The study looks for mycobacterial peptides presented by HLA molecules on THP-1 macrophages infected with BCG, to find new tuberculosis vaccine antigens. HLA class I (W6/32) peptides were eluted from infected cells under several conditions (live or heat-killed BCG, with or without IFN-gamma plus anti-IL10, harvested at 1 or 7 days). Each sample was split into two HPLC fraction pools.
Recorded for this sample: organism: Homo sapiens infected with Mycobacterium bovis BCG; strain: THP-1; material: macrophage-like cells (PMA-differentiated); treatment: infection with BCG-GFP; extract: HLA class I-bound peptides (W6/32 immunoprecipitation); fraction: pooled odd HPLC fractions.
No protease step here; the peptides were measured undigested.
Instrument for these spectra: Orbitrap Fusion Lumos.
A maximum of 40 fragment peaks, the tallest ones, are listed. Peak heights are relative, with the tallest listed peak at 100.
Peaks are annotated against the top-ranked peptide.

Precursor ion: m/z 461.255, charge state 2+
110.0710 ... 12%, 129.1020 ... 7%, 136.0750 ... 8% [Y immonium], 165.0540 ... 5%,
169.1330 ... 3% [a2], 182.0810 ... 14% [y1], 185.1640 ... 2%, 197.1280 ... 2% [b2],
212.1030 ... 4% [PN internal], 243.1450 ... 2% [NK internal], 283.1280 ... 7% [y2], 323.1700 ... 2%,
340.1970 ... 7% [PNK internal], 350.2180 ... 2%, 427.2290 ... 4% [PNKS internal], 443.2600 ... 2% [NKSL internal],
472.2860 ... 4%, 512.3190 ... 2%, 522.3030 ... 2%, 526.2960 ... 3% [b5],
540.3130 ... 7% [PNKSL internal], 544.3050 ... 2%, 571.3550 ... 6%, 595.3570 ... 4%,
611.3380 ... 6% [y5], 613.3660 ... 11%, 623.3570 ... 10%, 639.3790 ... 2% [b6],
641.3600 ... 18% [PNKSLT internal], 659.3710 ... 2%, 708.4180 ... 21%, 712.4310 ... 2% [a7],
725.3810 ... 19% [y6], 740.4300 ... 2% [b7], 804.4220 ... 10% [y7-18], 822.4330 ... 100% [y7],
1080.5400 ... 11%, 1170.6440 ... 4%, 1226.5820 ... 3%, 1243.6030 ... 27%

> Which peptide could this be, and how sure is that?
VPNKSLTY
Estimated confidence: very high

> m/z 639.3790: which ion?
Peak at m/z 639.3790, assigned b6: the first 6 residues (VPNKSL), charge 1+.